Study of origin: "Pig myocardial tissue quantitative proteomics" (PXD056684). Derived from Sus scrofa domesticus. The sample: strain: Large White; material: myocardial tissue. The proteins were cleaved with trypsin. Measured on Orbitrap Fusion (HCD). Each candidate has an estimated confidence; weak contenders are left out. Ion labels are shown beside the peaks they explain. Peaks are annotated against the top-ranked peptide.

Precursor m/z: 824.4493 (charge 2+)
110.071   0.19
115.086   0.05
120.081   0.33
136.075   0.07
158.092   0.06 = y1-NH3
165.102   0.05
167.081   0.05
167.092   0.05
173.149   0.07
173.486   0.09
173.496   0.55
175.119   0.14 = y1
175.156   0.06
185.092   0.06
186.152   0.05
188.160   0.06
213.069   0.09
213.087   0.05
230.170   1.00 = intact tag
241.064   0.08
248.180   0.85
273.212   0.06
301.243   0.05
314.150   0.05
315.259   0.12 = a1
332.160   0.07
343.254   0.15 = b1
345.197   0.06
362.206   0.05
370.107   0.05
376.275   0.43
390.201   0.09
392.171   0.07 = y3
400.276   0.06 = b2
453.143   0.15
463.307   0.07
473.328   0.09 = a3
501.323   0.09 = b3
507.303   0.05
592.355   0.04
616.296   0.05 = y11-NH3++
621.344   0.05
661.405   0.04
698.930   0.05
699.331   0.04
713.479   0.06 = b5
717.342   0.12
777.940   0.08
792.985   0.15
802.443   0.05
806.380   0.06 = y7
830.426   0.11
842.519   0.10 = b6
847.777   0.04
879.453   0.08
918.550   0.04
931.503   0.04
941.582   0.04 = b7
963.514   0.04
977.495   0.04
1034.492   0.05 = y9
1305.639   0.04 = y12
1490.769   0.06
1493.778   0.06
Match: [TMT6plex]-LGTLVEVSVEC[Carbamidomethyl]GR
Confidence: 99%
Chemical formula: C67[13C]4H123N18[15N]O23S | Calculated monoisotopic mass: 1646.8864 Da | Precursor error: -1.5 ppm | Matched intensity: 30% | Bonds covered: 9 of 12 | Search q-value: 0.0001 | Protein: Inactive ADP-ribosyltransferase ARH2 (ADPRHL1, A0A4X1U197) | Protein positions: 149-161 | Residues the ladder does not order: S8-E10, C11-G12